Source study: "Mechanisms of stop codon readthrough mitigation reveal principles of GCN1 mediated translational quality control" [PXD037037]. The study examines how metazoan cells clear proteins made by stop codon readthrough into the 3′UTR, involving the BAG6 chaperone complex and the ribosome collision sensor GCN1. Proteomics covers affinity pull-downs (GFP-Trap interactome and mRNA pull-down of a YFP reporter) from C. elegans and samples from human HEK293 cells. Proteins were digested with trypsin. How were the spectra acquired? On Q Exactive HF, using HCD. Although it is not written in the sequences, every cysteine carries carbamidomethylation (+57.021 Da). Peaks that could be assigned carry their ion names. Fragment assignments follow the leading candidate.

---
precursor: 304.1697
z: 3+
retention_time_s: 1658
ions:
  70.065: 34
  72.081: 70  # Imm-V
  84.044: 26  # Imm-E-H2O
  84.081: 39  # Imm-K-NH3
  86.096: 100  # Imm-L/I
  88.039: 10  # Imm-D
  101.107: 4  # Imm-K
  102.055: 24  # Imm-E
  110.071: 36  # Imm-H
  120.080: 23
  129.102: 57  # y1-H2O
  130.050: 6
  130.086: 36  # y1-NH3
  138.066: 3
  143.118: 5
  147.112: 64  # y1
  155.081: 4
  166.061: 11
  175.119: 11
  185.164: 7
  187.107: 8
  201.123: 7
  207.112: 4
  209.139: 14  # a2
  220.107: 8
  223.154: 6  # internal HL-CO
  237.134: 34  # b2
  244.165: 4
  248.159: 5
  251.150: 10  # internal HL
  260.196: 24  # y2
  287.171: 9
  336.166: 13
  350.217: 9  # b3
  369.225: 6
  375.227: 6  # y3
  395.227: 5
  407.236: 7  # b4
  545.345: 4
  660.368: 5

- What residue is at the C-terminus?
  The residue is lysine (K).

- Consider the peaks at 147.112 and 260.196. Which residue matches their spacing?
  The distance between the peaks is 113.084, which fits the residue mass of leucine or isoleucine (L/I), 113.084.

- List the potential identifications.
  VHLGEDLK
Match probability: 99%

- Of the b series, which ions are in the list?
  b2, b3 and b4.